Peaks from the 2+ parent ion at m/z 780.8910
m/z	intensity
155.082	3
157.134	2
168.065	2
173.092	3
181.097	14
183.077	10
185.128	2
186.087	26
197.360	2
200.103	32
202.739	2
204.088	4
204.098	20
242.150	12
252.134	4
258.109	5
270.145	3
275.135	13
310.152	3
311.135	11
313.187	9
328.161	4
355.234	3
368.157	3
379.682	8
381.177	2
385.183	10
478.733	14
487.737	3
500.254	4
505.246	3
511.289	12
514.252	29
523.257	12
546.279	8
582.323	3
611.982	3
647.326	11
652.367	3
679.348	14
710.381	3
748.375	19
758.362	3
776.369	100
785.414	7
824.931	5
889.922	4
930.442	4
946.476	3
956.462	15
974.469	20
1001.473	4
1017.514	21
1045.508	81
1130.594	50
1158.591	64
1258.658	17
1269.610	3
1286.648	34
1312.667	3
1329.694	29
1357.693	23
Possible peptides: {"RQNFTEPTAIQAQG": 0.99}
PTMs: none | Theoretical neutral mass: 1559.7692 Da | Mass error: -1.1 ppm | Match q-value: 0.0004 | Observed mass: 1559.767 Da | Order taken from the database: R1-F4, P7-T8, Q13-G14
Fragment assignments: {"155.082": "internal TA-H2O", "157.134": "internal AI-CO", "173.092": "internal TA", "185.128": "internal AI", "186.087": "y2-H2O", "200.103": "internal QA", "204.098": "y2", "242.150": "internal IQ", "252.134": "internal PTA-H2O", "258.109": "y3-NH3", "270.145": "internal PTA", "275.135": "y3", "313.187": "internal AIQ", "328.161": "internal QAQ", "385.183": "y4-H2O", "478.733": "b8-H2O^2", "487.737": "b8^2", "511.289": "internal PTAIQ", "514.252": "b9-H2O^2", "523.257": "b9^2", "546.279": "b4", "582.323": "internal PTAIQA", "647.326": "b5", "679.348": "b12^2", "748.375": "a6", "758.362": "b6-H2O", "776.369": "b6", "785.414": "y8", "946.476": "a8", "956.462": "b8-H2O", "974.469": "b8", "1017.514": "a9", "1045.508": "b9", "1130.594": "a10", "1158.591": "b10", "1258.658": "a11", "1286.648": "b11", "1329.694": "a12", "1357.693": "b12"}

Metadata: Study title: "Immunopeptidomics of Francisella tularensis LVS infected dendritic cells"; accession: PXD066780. Measurement was carried out with no protease digestion. The instrument was Q Exactive.